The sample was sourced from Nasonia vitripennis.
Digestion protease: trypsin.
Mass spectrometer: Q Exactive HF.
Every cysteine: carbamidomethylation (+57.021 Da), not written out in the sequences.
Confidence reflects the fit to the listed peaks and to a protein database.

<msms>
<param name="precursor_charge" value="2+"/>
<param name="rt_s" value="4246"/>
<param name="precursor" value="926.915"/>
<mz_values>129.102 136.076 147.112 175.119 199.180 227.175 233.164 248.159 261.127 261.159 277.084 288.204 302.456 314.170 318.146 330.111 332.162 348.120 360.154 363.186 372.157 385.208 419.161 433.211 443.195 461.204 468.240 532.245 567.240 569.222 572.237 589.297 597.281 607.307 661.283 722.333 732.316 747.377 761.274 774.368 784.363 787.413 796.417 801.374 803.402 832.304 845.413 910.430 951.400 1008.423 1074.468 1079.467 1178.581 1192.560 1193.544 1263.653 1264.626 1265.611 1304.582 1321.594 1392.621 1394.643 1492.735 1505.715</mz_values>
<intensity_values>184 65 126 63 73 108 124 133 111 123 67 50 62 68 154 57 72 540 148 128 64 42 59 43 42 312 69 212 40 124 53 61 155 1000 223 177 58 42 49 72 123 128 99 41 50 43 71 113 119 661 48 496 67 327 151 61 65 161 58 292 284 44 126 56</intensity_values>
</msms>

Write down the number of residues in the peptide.
Length: 17 residues.

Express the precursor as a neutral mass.
1851.815 Da = 2 × (m/z − 1.00728).

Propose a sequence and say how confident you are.
AEM[Oxidation]LAELAGNDDPFDTK (99%)

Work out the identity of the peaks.
147.112	y1 +K
248.159	y2 +T
363.186	y3 +D
607.307	y5 +PF
722.333	y6 +D
951.400	y8 +ND
1008.423	y9 +G
1079.467	y10 +A
1321.594	y12 +EL
1392.621	y13 +A
1505.715	y14 +L
348.120	b3 +AEM[Oxidation]
461.204	b4 +L
532.245	b5 +A
661.283	b6 +E
774.368	b7 +L
845.413	b8 +A
129.102	y1-H2O
589.297	y5-H2O
330.111	b3-H2O
443.195	b4-H2O
433.211	a4
261.127	M[Oxidation]L internal
277.084	EM[Oxidation] internal
314.170	LAE internal
332.162	M[Oxidation]LA internal
360.154	DPF internal
385.208	AELA internal

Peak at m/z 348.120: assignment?
Identity of m/z 348.120: b3 - the first 3 residues (AEM), charge 1+.

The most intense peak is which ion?
m/z 607.307 is identified as y5, representing the last 5 residues (PFDTK), charge 1+.

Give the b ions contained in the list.
b3, b4, b5, b6, b7 and b8.

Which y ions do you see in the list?
y1, y2, y3, y5, y6, y8, y9, y10, y12, y13 and y14.